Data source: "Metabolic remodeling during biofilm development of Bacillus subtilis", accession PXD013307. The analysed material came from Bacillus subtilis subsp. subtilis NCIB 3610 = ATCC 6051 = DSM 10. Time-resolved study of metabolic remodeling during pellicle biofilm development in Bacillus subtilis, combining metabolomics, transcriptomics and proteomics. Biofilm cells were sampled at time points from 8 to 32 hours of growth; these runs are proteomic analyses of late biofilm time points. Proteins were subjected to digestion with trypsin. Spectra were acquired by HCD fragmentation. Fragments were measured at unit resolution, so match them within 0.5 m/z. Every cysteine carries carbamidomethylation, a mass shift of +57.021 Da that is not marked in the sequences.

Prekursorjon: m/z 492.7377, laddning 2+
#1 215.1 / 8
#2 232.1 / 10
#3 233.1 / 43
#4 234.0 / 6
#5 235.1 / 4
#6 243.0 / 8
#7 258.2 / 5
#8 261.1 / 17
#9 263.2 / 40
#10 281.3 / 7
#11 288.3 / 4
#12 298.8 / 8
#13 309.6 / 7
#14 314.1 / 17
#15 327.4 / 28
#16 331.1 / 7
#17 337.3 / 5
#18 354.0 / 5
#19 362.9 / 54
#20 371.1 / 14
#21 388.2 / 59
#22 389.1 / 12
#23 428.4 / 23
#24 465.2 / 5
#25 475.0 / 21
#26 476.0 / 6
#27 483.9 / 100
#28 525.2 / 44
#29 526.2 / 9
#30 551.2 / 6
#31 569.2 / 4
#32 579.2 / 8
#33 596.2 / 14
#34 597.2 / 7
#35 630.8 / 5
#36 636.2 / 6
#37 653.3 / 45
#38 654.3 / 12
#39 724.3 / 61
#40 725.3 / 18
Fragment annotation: 232.1 [y2], 331.1 [y3], 388.2 [y4], 525.2 [y5], 263.2 [y5++], 596.2 [y6], 298.8 [y6++], 653.3 [y7], 724.3 [y8], 362.9 [y8++], 428.4 [y9++], 261.1 [b2], 389.1 [b4], 597.2 [b6], 215.1 [y2-NH3], 243.0 [b2-H2O], 233.1 [a2], 569.2 [a6], 314.1 [b3-H2O or y3-NH3], 371.1 [b4-H2O or y4-NH3], 483.9 [precursor-H2O++], 526.2 [y5 M+1], 654.3 [y7 M+1], 725.3 [y8 M+1]
Assignment: EMAGAHGVGR, high, 99%
Mods: none
Monoisotopic mass: 983.4607 Da
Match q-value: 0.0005
Protein match: Argininosuccinate synthase (argG, O34347)
Protein positions: 246-255
Neutral mass: 983.461 Da